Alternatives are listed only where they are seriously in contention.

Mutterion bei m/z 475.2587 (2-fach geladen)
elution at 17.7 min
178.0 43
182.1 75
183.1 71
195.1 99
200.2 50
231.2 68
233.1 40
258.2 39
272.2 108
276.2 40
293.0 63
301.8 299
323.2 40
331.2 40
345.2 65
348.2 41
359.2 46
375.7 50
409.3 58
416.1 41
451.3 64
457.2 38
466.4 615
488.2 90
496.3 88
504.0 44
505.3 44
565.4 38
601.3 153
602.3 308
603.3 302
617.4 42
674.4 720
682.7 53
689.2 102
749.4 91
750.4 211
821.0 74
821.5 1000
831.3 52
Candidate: QAFVEVTR (95%)
Mods: none; Elemental formula: C42H68N12O13; Theoretical neutral mass: 948.5029 Da; Explained intensity: 55%; Bonds covered: 4 of 7; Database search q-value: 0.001; From protein: Kelch-like protein 35 (Klhl35, Q9CZ49); Location: 171-178; Taxon: Mus musculus; Observed mass: 948.503 Da; Order taken from the database: V4-V6, T7-R8
Interpreted peaks:
b2-H2O 182.1
b2 200.2
y2-H2O 258.2
y2 276.2
parent-H2O²⁺ 466.4
y5 603.3
b6 674.4
y6 750.4
y7 821.5

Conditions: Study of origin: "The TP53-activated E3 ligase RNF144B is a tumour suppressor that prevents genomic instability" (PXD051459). In terms of species, the sample is from Mus musculus. The sample: material: oncogene-expressing (E1A, HRas G12V) mouse embryonic fibroblasts; genotype: control shRNA (Renilla); medium: DMEM with 10% FBS. The protease used was trypsin. Instrument: Orbitrap Eclipse; fragmentation: HCD. MS2 resolution: low (0.5 m/z tolerance).